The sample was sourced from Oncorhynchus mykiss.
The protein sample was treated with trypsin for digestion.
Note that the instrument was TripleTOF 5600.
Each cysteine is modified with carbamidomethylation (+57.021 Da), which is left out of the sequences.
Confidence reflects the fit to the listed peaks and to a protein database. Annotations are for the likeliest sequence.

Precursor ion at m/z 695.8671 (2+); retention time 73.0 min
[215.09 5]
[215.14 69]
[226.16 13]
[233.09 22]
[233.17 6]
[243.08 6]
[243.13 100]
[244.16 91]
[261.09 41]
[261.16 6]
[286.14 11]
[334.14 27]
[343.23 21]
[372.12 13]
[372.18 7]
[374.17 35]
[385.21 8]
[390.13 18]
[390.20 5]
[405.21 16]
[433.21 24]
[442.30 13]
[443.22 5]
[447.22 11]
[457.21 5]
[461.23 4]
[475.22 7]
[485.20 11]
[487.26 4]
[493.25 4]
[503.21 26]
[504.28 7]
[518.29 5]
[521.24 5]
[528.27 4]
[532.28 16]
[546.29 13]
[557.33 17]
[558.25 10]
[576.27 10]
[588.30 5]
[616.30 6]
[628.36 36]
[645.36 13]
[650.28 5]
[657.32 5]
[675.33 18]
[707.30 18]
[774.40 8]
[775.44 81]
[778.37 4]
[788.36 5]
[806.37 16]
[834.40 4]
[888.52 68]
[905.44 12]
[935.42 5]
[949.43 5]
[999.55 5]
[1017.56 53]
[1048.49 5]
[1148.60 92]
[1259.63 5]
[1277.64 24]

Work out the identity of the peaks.
y2 +PK = 244.16, y3 +V = 343.23, y4 +V = 442.30, y5 +D = 557.33, y6 +A = 628.36, y7 +F = 775.44, y8 +L = 888.52, y9 +E = 1017.56, y10 +M = 1148.60, y11 +E = 1277.64, b2 +IE = 243.13, b3 +M = 374.17, b4 +E = 503.21, b5 +L = 616.30, b7 +FA = 834.40, b8 +D = 949.43, b9 +V = 1048.49, y2-H2O = 226.16, y9-H2O = 999.55, y11-H2O = 1259.63, b4-H2O = 485.20, a2 = 215.14, a4 = 475.22, a5 = 588.30, int(EM-CO) = 233.09, int(EM-H2O) = 243.08, int(EM) = 261.09, int(LF) = 261.16, int(ADV) = 286.14, int(FAD) = 334.14, int(EME-H2O) = 372.12, int(ADVV) = 385.21, int(EME) = 390.13, int(ELF) = 390.20, int(FADV) = 433.21, int(LFAD) = 447.22, int(MELF) = 521.24

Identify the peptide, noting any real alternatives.
IEMELFADVVPK
Match probability: 0.99

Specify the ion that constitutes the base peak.
The peak at m/z 243.13 comes from b2, that is, the first 2 residues (IE), charge 1+.

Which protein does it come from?
Peptidyl-prolyl cis-trans isomerase (GSONMT00021472001, A0A060Y0S7), residues 20 to 31; it is shared, with other genes numbering 1.